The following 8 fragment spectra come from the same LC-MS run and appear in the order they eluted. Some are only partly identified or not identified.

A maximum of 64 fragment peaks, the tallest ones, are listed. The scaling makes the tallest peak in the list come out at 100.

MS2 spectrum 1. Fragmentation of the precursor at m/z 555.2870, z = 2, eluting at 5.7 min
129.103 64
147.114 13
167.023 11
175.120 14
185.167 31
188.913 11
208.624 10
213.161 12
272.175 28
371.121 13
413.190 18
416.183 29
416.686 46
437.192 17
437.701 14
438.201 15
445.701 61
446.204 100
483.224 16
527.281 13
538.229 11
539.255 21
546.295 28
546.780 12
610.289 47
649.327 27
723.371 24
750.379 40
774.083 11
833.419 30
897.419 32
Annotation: 175.120 y1 +R | 649.327 y6 | 750.379 y7 +T | 897.419 y8 +M[+15.9949] | 213.161 b2 +VI | 833.419 y8-CH4SO | 185.167 a2 | 546.780 precursor-NH3²⁺
Possible peptides:
1) VIM[+15.9949]TTTNGTR, fairly high
Modifications: oxidation on M3
Elemental formula: C44H80N14O17S
Bond coverage: 4 of 9
Measured neutral mass: 1108.559 Da

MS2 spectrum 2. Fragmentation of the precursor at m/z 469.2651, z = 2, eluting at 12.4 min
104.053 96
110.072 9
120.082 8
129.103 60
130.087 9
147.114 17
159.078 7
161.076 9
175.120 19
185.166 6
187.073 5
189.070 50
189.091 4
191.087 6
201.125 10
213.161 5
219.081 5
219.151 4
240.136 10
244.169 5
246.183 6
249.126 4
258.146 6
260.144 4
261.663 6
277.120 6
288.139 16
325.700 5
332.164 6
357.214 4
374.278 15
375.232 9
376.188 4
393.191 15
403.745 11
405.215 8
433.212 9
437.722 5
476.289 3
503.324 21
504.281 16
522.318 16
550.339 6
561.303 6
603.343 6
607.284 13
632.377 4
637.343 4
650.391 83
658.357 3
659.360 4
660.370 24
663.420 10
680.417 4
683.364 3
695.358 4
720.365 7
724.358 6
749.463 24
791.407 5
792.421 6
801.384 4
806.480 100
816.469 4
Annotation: 147.114 y1 +K | 246.183 y2 +V | 374.278 y3 +K | 503.324 y4 +E | 650.391 y5 +F | 325.700 y5²⁺ | 749.463 y6 +V | 375.232 y6²⁺ | 806.480 y7 +G | 403.745 y7²⁺ | 189.070 b2 +MG | 288.139 b3 +V | 791.407 b7 | 129.103 y1-H2O | 130.087 y1-NH3 | 632.377 y5-H2O | 161.076 a2 | 260.144 a3 | 240.136 internal EK-H2O | 249.126 internal FE-CO | 258.146 internal EK | 277.120 internal FE | 357.214 internal EKV | 376.188 internal VFE | 405.215 internal FEK | 433.212 internal GVFE | 504.281 internal VFEK | 104.053 imm. M | 120.082 imm. F
Possible peptides:
1) MGVFEKVK, high
Modifications: none
Elemental formula: C43H72N10O11S
Bond coverage: 7 of 7
Measured neutral mass: 936.516 Da

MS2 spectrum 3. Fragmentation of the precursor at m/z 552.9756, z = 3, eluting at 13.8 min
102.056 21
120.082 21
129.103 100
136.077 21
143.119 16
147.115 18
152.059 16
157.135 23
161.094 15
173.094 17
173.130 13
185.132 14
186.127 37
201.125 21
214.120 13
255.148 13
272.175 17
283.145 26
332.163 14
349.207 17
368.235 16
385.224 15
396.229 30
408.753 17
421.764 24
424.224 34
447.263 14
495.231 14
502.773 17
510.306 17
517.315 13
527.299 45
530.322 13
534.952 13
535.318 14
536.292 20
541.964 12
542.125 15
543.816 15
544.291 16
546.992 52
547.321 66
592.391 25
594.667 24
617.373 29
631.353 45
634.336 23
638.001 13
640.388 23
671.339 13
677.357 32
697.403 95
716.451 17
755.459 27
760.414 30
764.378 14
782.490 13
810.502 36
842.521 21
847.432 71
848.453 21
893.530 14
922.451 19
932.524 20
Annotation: 147.115 y1 +K | 631.353 y5 | 760.414 y6 +E | 847.432 y7 +S | 424.224 y7²⁺ | 527.299 b4 | 640.388 b5 +L | 697.403 b6 +G | 349.207 b6²⁺ | 810.502 b7 +L | 129.103 y1-H2O | 255.148 b4-H2O²⁺ | 102.056 imm. E
Possible peptides:
1) RLQELGLSEAERQK, fairly high
Modifications: none
Elemental formula: C69H121N23O24
Bond coverage: 7 of 13
Measured neutral mass: 1655.905 Da

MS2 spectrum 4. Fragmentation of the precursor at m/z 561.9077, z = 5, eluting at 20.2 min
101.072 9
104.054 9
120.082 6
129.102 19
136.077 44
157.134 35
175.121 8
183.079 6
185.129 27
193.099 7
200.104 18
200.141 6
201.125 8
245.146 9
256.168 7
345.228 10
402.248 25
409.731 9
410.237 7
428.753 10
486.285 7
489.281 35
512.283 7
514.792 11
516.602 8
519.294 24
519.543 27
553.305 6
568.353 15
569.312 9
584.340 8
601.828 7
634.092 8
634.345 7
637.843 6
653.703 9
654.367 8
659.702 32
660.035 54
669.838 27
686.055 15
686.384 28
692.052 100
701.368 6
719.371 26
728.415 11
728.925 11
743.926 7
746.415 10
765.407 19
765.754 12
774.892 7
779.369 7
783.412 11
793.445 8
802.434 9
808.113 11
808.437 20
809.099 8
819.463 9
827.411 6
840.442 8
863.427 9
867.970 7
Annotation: 175.121 y1 +R | 345.228 y3 +GI | 402.248 y4 +G | 489.281 y5 +S | 245.146 y5²⁺ | 584.340 y16³⁺ | 659.702 y18³⁺ +PE | 692.052 y19³⁺ +P | 746.415 y20³⁺ +Y | 765.407 y21³⁺ +G | 808.113 y22³⁺ +Q | 185.129 b2 +AL | 256.168 b3 +A | 512.283 b5 +QQ | 569.312 b6 +G | 157.134 a2 | 101.072 imm. Q | 136.077 imm. Y | 660.035 y18³⁺ 13C
Possible peptides:
1) ALAQQGYPPEGRPYRPHITLASGGIR, fairly high
Modifications: none
Elemental formula: C125H197N39O35
Bond coverage: 12 of 25
Measured neutral mass: 2804.502 Da

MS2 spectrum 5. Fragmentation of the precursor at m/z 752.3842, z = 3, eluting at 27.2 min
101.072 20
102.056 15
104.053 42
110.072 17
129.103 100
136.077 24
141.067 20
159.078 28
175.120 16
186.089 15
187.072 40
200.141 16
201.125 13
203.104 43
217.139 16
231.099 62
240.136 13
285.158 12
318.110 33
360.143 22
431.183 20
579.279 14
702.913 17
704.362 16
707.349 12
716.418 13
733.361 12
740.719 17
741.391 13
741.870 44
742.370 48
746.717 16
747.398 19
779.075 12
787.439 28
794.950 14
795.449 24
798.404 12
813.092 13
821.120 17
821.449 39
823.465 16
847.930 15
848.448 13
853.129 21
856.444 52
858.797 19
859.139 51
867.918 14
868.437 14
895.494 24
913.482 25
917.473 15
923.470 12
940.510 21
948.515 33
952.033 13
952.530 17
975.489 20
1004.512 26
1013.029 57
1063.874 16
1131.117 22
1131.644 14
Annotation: 923.470 y8 | 707.349 y12²⁺ | 856.444 y15²⁺ +ANL | 948.515 y17²⁺ +AI | 1013.029 y18²⁺ +E | 231.099 b2 +TE | 360.143 b3 +E | 431.183 b4 +A | 913.482 b9 | 129.103 y1-H2O | 847.930 y15-NH3²⁺ | 1004.512 y18-NH3²⁺ | 203.104 a2 | 746.717 precursor-NH3³⁺ | 101.072 imm. Q | 102.056 imm. E | 136.077 imm. Y
Possible peptides:
1) TEEAIANLAKQYEGDEKAFK, fairly high
Modifications: none
Elemental formula: C99H155N25O35
Bond coverage: 7 of 19
Measured neutral mass: 2254.131 Da

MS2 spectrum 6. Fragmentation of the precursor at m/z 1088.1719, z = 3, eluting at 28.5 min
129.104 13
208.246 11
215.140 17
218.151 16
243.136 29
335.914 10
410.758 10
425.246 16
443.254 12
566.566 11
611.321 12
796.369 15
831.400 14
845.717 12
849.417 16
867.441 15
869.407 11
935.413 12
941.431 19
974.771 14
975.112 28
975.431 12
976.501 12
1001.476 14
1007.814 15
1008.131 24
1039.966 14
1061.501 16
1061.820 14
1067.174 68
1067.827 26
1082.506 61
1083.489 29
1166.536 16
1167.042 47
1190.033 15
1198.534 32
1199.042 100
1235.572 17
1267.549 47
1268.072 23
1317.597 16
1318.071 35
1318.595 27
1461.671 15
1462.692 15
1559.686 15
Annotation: 218.151 y2 +AK | 1198.534 y21²⁺ | 1317.597 y23²⁺ +TH | 243.136 b2 +EL | 443.254 b4 +VT | 867.441 b7 +WTH | 129.104 y1-H2O | 869.407 y15-NH3²⁺ | 1166.536 y21-CH4SO²⁺ | 1190.033 y21-NH3²⁺ | 425.246 b4-H2O | 611.321 b5-H2O | 849.417 b7-H2O | 796.369 b14-H2O²⁺ | 215.140 a2 | 1082.506 precursor-NH3³⁺
Possible peptides:
1) ELVTWTHPANDEDTQMM[+15.9949]AEDNLRMSLAK, very low
2) ELVTWTHPANDEDTQM[+15.9949]MAEDNLRMSLAK, very low
3) ELVTWTHPANDEDTQMMAEDNLRM[+15.9949]SLAK, very low
Measured neutral mass: 3261.494 Da

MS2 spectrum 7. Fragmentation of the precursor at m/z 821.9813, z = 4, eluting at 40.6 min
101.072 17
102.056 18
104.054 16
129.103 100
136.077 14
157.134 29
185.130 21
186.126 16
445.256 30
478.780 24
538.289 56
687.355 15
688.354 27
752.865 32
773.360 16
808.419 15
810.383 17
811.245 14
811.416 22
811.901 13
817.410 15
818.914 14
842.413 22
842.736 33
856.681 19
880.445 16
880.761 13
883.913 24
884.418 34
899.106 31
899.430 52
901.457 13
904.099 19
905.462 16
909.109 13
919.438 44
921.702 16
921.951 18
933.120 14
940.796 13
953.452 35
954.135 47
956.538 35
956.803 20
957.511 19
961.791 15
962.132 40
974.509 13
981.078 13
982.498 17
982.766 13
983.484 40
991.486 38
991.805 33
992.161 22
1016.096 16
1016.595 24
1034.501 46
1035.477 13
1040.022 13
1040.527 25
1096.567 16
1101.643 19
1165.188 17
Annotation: 956.538 y9 | 478.780 y9²⁺ | 1016.096 b20²⁺ | 1165.188 b23²⁺ +LGQ | 129.103 y1-H2O | 101.072 imm. Q | 102.056 imm. E | 1016.595 b20²⁺ 13C
Possible peptides:
1) TGRIVEVPVGEALIGRVVNALGQPIDGKGEIK, low
Measured neutral mass: 3283.896 Da

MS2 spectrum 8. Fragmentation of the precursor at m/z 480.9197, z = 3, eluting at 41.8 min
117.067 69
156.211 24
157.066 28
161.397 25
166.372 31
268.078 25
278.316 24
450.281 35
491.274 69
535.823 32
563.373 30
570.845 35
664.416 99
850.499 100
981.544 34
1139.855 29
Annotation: 450.281 y3 +KFR | 563.373 y4 +L | 664.416 y5 +T | 850.499 y6 +W | 981.544 y7 +M | 491.274 y7²⁺ | 117.067 a2
Possible peptides:
1) GSDSIMWTLKFR, fairly high
Modifications: none
Elemental formula: C65H101N17O18S
Bond coverage: 5 of 11
Measured neutral mass: 1439.737 Da

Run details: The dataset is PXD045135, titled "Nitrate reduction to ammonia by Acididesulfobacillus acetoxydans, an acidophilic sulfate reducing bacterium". Source species: Acididesulfobacillus acetoxydans. Experimental condition: strain: DSM 29876; material: cells; medium: anoxic basal medium with glycerol and yeast extract; time: mid-exponential phase; treatment: sulfate as electron acceptor (20 mM sulfate). Digested with trypsin. Which instrument and fragmentation? Orbitrap Exploris 480 and HCD.